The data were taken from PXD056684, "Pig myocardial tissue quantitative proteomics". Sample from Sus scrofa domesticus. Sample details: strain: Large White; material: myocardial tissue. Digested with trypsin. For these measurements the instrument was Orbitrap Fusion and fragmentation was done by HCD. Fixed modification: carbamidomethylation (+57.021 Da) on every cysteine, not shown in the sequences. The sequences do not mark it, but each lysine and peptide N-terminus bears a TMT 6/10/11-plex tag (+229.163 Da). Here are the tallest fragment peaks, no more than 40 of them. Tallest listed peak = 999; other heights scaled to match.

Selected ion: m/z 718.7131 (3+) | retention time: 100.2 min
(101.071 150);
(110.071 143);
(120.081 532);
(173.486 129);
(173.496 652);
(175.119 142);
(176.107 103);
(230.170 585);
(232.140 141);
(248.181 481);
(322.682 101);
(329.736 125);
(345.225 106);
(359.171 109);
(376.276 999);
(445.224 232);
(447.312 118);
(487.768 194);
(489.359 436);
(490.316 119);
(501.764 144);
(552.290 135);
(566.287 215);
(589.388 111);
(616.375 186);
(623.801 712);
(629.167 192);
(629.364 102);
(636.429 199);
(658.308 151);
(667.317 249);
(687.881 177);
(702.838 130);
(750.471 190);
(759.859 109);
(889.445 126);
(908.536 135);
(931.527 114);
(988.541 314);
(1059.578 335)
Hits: {"REEMNLEDSANFIK": "99%"}
Calculated monoisotopic mass: 2153.1192 Da
Mass error: -0.8 ppm
Intensity explained: 55%
Bonds covered: 10 of 13
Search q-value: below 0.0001
Ion assignments: 376.276 [y1]; 623.801 [b8^2+]; 230.170 [tag ion]; 120.081 [immonium F]; 489.359 [y2]; 667.317 [b9^2+]; 445.224 [b5^2+]; 566.287 [b7^2+]; 636.429 [y3]; 750.471 [y4]; 658.308 [b9-H2O^2+]; 501.764 [b6^2+]; 908.536 [y6]; 702.838 [b10^2+]; 889.445 [b5]; 759.859 [b11^2+]; 322.682 [b3^2+]